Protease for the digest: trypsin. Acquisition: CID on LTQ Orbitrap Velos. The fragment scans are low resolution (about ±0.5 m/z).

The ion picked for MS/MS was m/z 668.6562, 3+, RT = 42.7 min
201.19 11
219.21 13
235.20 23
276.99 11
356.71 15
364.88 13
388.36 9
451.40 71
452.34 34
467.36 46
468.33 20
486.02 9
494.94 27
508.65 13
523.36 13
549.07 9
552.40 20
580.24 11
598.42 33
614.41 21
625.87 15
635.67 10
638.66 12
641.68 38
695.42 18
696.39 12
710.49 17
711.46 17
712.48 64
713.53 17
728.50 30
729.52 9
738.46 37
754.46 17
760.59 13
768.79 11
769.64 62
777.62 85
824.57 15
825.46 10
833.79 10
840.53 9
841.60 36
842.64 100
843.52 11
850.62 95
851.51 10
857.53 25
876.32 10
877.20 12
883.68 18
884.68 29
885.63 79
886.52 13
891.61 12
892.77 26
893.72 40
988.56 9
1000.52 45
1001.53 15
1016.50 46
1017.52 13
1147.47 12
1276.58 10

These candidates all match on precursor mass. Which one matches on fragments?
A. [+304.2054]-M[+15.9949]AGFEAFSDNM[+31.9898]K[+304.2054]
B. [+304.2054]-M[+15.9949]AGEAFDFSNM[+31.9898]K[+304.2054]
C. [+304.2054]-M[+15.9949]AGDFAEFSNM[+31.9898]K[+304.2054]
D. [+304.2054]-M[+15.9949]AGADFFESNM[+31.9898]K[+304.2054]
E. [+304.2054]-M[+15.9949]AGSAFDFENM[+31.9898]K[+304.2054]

E - [+304.2054]-M[+15.9949]AGSAFDFENM[+31.9898]K[+304.2054]. Count of matched b and y ions: 10 for A, 9 for B, 11 for C, 9 for D and 14 for E.

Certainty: highly likely
Assigned peaks:
777.62: b_11(2+)
885.63: b_6
451.40: y_1
1000.52: b_7
738.46: b_5
728.50: y_3
857.53: y_4
614.41: y_2
552.40: a_3
710.49: y_3-H2O or a_5
1001.53: b_7 iso1
886.52: b_6 iso1
523.36: b_2
364.88: y_3(2+)
1147.47: b_8
580.24: b_3
1276.58: b_9
840.53: y_4-NH3
729.52: y_3 iso1